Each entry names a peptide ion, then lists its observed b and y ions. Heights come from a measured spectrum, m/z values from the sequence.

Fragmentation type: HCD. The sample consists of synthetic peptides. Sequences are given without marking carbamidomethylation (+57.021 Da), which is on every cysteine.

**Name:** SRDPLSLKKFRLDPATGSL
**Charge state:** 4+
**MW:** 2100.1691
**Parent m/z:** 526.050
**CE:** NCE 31
m/z  Relative [%]  assignment
942.029  10  b17(2+)
897.515  3  b8
862.994  9  b15(2+)
778.949  25  b13(2+)
769.420  10  b7
657.365  95  b18(3+)
656.336  6  b6
628.355  100  b17(3+)
609.348  37  b16(3+)
586.843  1  b10(2+)
575.665  37  b15(3+)
569.304  4  b5
551.986  8  b14(3+)
519.635  35  b13(3+)
513.309  3  b9(2+)
456.220  2  b4
359.167  17  b3
276.155  2  y3
219.134  24  y2
132.102  60  y1

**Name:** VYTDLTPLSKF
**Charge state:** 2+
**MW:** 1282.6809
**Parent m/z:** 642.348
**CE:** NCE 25
m/z  Relative [%]  assignment
1184.620  12  y10
1021.556  100  y9
990.514  2  b9
920.509  23  y8
903.482  2  b8
805.482  12  y7
693.345  6  b6
692.398  25  y6
592.814  6  y10(2+)
591.350  48  y5
511.282  4  y9(2+)
494.297  1  y4
479.214  6  b4
381.213  9  y3
364.187  8  b3
294.181  7  y2
263.139  43  b2
166.086  2  y1

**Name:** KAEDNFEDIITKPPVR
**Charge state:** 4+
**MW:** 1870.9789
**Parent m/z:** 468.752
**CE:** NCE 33
m/z  Relative [%]  assignment
949.390  2  b8
810.520  8  y7
705.320  7  b6
697.436  23  y6
657.874  1  y11(2+)
596.388  11  y5
584.340  10  y10(2+)
581.969  1  y15(3+)
558.252  12  b5
519.819  16  y9(2+)
468.293  100  y4
462.305  6  y8(2+)
444.209  9  b4
405.763  14  y7(2+)
371.240  6  y3
349.221  5  y6(2+)
329.182  8  b3
298.698  4  y5(2+)
274.187  2  y2
234.650  6  y4(2+)
200.139  5  b2
186.124  1  y3(2+)
175.119  19  y1

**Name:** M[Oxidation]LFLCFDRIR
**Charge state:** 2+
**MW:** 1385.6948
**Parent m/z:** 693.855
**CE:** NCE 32
m/z  Relative [%]  assignment
1212.590  9  b9
1126.583  9  y8
1099.506  9  b8
979.514  8  y7
866.430  12  y6
681.310  5  b5
620.337  28  y9(2+)
563.795  29  y8(2+)
521.279  9  b4
490.261  12  y7(2+)
444.304  100  y3
433.719  7  y6(2+)
408.195  47  b3
288.203  20  y2
261.127  34  b2
175.119  78  y1

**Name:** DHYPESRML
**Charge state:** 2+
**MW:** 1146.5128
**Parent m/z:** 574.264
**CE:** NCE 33
m/z  Relative [%]  assignment
895.434  42  y7
732.371  100  y6
635.318  3  y5
516.750  2  y8(2+)
506.276  15  y4
416.156  28  b3
366.689  2  y6(2+)
253.093  82  b2
132.102  2  y1

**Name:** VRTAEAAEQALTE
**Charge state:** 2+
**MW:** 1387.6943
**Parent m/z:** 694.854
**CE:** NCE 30
m/z  Relative [%]  assignment
1241.648  3  b12
1140.601  66  b11
1027.517  87  b10
956.480  34  b9
828.421  33  b8
699.378  30  b7
628.341  18  b6
621.328  34  b12(2+)
570.804  4  b11(2+)
561.288  2  y5
557.304  14  b5
514.262  59  b10(2+)
478.743  54  b9(2+)
428.262  2  b4
414.714  28  b8(2+)
362.192  9  y3
357.224  3  b3
350.193  7  b7(2+)
256.177  4  b2
249.108  100  y2
148.060  29  y1

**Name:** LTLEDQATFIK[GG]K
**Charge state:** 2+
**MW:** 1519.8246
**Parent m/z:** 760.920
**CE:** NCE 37
m/z  Relative [%]  assignment
1306.700  9  y10
1193.616  17  y9
1064.573  21  y8
949.547  7  y7
821.488  24  y6
750.451  32  y5
649.403  29  y4
572.293  3  b5
502.335  33  y3
457.266  3  b4
389.251  100  y2
215.139  60  b2
147.113  10  y1

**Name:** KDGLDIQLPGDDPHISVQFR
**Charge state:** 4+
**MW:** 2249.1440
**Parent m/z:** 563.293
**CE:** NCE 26
m/z  Relative [%]  assignment
983.542  9  y8
886.489  1  y7
883.488  10  b8
770.404  32  b7
749.430  5  y6
740.881  10  y13(2+)
684.339  100  y12(2+)
642.346  12  b6
636.346  9  y5
635.812  6  y11(2+)
549.788  1  y9(2+)
529.262  12  b5
492.275  31  y8(2+)
456.562  12  y12(3+)
443.748  3  y7(2+)
442.248  2  b8(2+)
385.706  7  b7(2+)
322.187  1  y2
321.676  2  b6(2+)

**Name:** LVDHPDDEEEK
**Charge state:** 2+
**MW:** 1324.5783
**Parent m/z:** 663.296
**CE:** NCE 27
m/z  Relative [%]  assignment
1179.480  17  b10
1113.433  22  y9
1050.438  26  b9
998.406  13  y8
921.395  8  b8
861.347  100  y7
792.352  13  b7
764.294  4  y6
677.325  5  b6
649.268  8  y5
606.754  17  y10(2+)
557.220  53  y9(2+)
534.241  14  y4
499.707  38  y8(2+)
465.246  36  b4
405.198  5  y3
328.187  6  b3
276.155  24  y2
213.160  9  b2
147.113  14  y1

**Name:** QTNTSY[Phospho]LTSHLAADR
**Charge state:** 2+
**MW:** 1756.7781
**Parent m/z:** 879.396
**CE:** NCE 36
m/z  Relative [%]  assignment
1414.636  22  y12
1313.589  42  y11
1226.557  38  y10
983.527  89  y9
870.443  100  y8
769.395  93  y7
707.822  9  y12(2+)
682.363  57  y6
657.298  24  y11(2+)
613.782  7  y10(2+)
545.304  44  y5
432.220  71  y4
361.183  37  y3
344.156  8  b3
290.146  18  y2
230.114  21  b2
175.119  82  y1

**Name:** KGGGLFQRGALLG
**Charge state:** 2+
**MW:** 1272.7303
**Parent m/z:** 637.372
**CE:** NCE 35
m/z  Relative [%]  assignment
1145.643  100  y12
1088.621  31  y11
1085.621  10  b11
1031.600  10  y10
974.578  9  y9
972.537  9  b10
901.500  2  b9
861.494  32  y8
714.426  12  y7
688.378  2  b7
599.856  18  b12(2+)
586.367  18  y6
560.319  5  b6
543.314  50  b11(2+)
486.772  34  b10(2+)
451.254  4  b9(2+)
422.743  3  b8(2+)
413.251  7  b5
302.207  1  y3
300.167  3  b4
243.145  4  b3
189.123  15  y2
186.124  8  b2

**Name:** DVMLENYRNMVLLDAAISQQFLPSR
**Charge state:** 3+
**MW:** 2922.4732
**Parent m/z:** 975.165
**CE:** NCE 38
m/z  Relative [%]  assignment
1706.824  7  b14
1591.797  3  b13
1478.713  14  b12
1445.775  5  y13
1365.629  19  b11
1332.691  12  y12
1266.561  20  b10
1217.664  13  y11
1146.627  18  y10
1135.520  15  b9
1075.589  27  y9
1021.477  8  b8
962.505  53  y8
875.473  18  y7
747.415  14  y6
683.318  6  b11(2+)
633.784  8  b10(2+)
619.356  19  y5
568.264  13  b9(2+)
472.288  27  y4
459.227  6  b4
359.204  100  y3
346.143  16  b3
262.151  6  y2
215.103  25  b2
175.119  33  y1

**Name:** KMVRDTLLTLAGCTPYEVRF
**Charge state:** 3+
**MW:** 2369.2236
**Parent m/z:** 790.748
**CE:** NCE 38
m/z  Relative [%]  assignment
1312.635  4  y11
1242.724  4  b11
1199.551  28  y10
1171.687  4  b10
1128.514  53  y9
1071.493  13  y8
1058.603  20  b9
957.555  24  b8
911.462  24  y7
844.471  28  b7
810.414  100  y6
731.387  12  b6
713.362  29  y5
630.339  6  b5
586.347  10  b10(2+)
550.298  17  y4
529.805  18  b9(2+)
515.312  7  b4
479.281  12  b8(2+)
422.739  13  b7(2+)
421.256  49  y3
405.711  15  y6(2+)
366.197  3  b6(2+)
357.184  5  y5(2+)
322.187  17  y2
166.086  43  y1